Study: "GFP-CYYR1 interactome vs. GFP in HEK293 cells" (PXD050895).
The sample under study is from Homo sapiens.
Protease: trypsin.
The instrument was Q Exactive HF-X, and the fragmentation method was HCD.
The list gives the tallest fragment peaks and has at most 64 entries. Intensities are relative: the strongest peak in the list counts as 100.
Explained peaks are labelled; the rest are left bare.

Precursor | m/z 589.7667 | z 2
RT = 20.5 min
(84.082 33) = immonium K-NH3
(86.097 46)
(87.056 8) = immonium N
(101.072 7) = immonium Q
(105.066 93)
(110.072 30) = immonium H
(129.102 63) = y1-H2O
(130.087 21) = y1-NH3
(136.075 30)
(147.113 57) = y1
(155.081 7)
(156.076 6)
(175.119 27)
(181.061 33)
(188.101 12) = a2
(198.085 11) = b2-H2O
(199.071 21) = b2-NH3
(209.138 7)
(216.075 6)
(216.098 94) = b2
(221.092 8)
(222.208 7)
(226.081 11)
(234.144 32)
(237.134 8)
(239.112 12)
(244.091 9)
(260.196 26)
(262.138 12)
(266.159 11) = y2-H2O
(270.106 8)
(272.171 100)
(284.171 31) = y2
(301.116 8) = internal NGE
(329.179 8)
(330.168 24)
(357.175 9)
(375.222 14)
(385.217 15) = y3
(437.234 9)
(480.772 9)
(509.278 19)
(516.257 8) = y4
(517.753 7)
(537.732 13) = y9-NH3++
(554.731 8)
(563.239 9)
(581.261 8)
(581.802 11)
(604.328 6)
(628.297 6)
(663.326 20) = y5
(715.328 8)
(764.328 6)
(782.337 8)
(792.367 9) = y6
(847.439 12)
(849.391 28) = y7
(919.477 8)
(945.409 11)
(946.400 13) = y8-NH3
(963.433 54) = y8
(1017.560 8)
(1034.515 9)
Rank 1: SQNGEFMTHK
Confidence: confident, 99%
Alternatives: none
Monoisotopic mass: 1177.5186 Da; Error: +0.2 ppm; Cleavages seen: 8 of 9; Organism: Homo sapiens